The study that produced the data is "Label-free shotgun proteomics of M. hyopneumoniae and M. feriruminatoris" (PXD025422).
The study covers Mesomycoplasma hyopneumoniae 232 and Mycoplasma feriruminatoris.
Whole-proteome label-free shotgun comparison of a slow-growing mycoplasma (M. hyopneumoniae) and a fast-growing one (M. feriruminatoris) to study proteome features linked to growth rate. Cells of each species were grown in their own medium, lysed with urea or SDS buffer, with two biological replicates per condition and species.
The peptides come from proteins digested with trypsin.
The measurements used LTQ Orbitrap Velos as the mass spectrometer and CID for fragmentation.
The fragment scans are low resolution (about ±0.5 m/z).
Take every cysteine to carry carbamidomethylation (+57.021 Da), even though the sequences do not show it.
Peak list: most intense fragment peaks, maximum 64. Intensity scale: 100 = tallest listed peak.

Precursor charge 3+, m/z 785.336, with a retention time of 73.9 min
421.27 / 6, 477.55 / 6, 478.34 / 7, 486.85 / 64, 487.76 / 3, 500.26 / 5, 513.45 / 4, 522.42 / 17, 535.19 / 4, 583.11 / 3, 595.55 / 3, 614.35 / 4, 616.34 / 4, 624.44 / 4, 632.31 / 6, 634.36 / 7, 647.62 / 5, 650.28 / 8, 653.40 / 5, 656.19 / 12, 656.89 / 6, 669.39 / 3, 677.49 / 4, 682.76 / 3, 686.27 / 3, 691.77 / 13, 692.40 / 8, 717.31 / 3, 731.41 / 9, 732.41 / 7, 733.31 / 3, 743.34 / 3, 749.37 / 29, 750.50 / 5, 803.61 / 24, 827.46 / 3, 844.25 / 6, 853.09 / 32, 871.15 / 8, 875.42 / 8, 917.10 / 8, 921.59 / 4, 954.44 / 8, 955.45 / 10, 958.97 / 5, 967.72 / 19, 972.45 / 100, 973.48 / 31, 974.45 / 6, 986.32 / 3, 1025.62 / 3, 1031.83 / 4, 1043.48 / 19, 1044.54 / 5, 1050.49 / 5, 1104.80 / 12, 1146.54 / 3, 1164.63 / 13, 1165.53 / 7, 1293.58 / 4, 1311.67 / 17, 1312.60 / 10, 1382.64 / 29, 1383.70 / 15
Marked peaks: {"y4": 500.26, "y5 +N": 614.35, "y7 +NF": 875.42, "y8 +P": 972.45, "y8++": 486.85, "y9 +A": 1043.48, "y11++ +GF": 624.44, "y13++ +EG": 717.31, "y15++ +GD": 803.61, "y16++ +V": 853.09, "y17++ +Q": 917.10, "y18++ +T": 967.72, "b4": 421.27, "b6 +TQ": 650.28, "b7 +V": 749.37, "b9 +GD": 921.59, "b10 +E": 1050.49, "b12 +GG": 1164.63, "b13 +F": 1311.67, "b13++": 656.19, "b14 +A": 1382.64, "b14++": 691.77, "b17++ +PNF": 871.15, "b21++": 1104.80, "y6-H2O": 743.34, "y8-H2O": 954.44, "y8-NH3": 955.45, "b6-H2O": 632.31, "b12-H2O": 1146.54, "b13-H2O": 1293.58, "y9++ or b5": 522.42, "b7-H2O or b15-H2O++": 731.41, "b7 13C": 750.50, "y8 13C": 973.48, "y9 13C": 1044.54, "b12 13C": 1165.53, "b13 13C": 1312.60, "b14 13C": 1383.70}
Sequence: SGFETQVGDEGGFAPNFNSHEQ - 99%
Cleavages seen: 14 of 21
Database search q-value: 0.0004
Protein: Enolase (eno, Q601S2)
Location: 200-221
Specificity: one end was not made by the enzyme
Order taken from the database: S1-E4, G8-D9, N16-F17, S19-E21